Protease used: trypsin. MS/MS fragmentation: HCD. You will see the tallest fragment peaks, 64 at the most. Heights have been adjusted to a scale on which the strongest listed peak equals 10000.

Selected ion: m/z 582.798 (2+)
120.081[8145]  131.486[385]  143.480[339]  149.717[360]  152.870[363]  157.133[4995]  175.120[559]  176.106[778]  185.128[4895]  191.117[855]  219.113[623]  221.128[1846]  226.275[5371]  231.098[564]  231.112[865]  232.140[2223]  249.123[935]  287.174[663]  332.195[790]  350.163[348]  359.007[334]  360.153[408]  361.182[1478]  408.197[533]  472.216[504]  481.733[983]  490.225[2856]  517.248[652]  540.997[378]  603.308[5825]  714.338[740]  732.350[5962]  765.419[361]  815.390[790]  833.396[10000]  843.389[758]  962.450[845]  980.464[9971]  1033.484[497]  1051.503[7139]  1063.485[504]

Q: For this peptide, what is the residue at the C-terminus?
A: Arginine, i.e. R.

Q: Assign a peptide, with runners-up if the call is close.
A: {"IAFTELEEGR": 0.99}

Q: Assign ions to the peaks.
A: 833.396 -> y7; 980.464 -> y8; 120.081 -> imm(F); 1051.503 -> y9; 732.350 -> y6; 603.308 -> y5; 157.133 -> a2; 185.128 -> b2; 490.225 -> y4; 232.140 -> y2; 221.128 -> internal-FT-CO; 361.182 -> y3; 481.733 -> y8-H2O++; 249.123 -> internal-FT; 231.112 -> internal-FT-H2O; 191.117 -> internal-AF-CO; 962.450 -> y8-H2O; 332.195 -> b3; 815.390 -> y7-H2O; 714.338 -> y6-H2O; 517.248 -> y9-H2O++; 219.113 -> internal-AF; 231.098 -> internal-TE; 175.120 -> y1; 408.197 -> y7-H2O++; 472.216 -> y4-H2O; 1033.484 -> y9-H2O

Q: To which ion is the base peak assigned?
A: m/z 833.396 is due to y7, that is, the last 7 residues (TELEEGR), charge 1+.

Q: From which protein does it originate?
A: S1 motif domain-containing protein (CHLRE_07g348500v5, A0A2K3DL30, Chlamydomonas reinhardtii), residues 166 to 175.

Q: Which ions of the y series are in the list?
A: y1, y2, y3, y4, y5, y6, y7, y8 and y9.

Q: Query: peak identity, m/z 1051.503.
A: The identity of the m/z 1051.503 peak is y9: the last 9 residues (AFTELEEGR), charge 1+.